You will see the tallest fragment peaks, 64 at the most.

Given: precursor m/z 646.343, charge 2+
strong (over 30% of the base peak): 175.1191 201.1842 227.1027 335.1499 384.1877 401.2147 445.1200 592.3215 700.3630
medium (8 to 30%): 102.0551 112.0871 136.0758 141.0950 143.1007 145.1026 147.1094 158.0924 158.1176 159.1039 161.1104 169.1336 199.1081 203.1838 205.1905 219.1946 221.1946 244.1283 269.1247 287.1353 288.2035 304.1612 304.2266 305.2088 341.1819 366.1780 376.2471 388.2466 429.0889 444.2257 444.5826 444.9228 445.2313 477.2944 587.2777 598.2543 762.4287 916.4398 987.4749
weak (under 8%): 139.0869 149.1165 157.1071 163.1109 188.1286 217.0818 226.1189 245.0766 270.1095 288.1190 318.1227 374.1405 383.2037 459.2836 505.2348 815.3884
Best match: [+304.2054]-ATDLGEPER (very strong)
Theoretical neutral mass: 1290.6722 Da; Explained intensity: 48%; Bonds covered: 8 of 8; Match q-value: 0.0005; Measured neutral mass: 1290.671 Da
Assigned peaks:
175.1191,y1
401.2147,y3
700.3630,y6
384.1877,y3-NH3
592.3215,b3
227.1027,internal EP
376.2471,b1
158.0924,y1-NH3
199.1081,internal EP-CO
102.0551,E immonium
587.2777,y5
287.1353,y2-NH3
304.1612,y2
112.0871,R-NH3 immonium
762.4287,b5
305.2088,whole tag
916.4398,y8
477.2944,b2
815.3884,y7
217.0818,internal TD
459.2836,b2-H2O
383.2037,y3-H2O
157.1071,y1-H2O

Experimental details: Taxonomy: Rattus rattus. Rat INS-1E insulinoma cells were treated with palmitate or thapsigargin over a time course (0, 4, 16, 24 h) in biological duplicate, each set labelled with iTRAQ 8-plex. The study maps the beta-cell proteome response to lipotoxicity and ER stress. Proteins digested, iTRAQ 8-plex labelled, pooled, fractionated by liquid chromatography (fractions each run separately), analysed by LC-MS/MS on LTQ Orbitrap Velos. Recorded for this sample: material: INS-1E insulinoma cells; strain: INS-1E. The protein sample was treated with trypsin for digestion. MS instrument: LTQ Orbitrap Velos | fragmentation: HCD.